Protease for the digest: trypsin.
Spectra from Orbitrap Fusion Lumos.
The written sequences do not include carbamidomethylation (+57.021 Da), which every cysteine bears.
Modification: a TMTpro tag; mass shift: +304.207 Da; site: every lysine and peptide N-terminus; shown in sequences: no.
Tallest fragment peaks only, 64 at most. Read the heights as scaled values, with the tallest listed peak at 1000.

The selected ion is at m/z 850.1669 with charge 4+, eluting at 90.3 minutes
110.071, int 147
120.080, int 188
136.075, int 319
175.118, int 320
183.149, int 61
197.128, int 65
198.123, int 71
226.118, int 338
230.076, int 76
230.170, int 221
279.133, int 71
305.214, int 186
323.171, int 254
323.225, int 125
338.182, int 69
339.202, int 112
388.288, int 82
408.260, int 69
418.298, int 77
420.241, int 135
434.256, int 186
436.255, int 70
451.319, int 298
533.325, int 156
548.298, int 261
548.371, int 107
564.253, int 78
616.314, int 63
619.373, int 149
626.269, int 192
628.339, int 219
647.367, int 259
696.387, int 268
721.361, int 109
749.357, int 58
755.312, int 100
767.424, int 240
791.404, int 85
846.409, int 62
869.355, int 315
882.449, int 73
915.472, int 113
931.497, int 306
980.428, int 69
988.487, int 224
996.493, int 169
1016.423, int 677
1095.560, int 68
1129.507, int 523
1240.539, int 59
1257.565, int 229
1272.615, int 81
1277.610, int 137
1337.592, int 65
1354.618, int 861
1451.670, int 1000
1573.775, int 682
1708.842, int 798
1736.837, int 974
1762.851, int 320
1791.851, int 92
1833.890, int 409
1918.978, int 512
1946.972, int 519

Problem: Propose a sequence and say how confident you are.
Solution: ENVPEDSRPSTGYPLPPQIFNECQYR (confidence 99%)

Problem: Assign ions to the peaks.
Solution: 120.080 imm. F | 136.075 imm. Y | 175.118 y1 | 197.128 int. VP | 198.123 int. PQ-CO | 226.118 int. PQ | 305.214 intact tag | 323.171 int. PPQ | 338.182 y2 | 339.202 int. PQI | 434.256 b1 | 436.255 int. LPPQ | 548.298 b2 | 616.314 b8++ | 619.373 a3 | 626.269 y4 | 647.367 b3 | 755.312 y5 | 869.355 y6 | 988.487 b6 | 1016.423 y7 | 1129.507 y8 | 1240.539 y9-NH3 | 1257.565 y9 | 1337.592 y10-NH3 | 1354.618 y10 | 1451.670 y11 | 1573.775 b12 | 1708.842 a13 | 1736.837 b13 | 1833.890 b14 | 1918.978 a15 | 1946.972 b15

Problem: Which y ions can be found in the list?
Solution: y1, y2, y4, y5, y6, y7, y8, y9, y10 and y11.

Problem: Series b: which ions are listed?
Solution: b1, b2, b3, b6, b8, b12, b13, b14 and b15.

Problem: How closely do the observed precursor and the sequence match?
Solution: Taking 850.1665 as the calculated m/z, the error equals +0.5 ppm.

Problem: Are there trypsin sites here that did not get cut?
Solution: None were missed.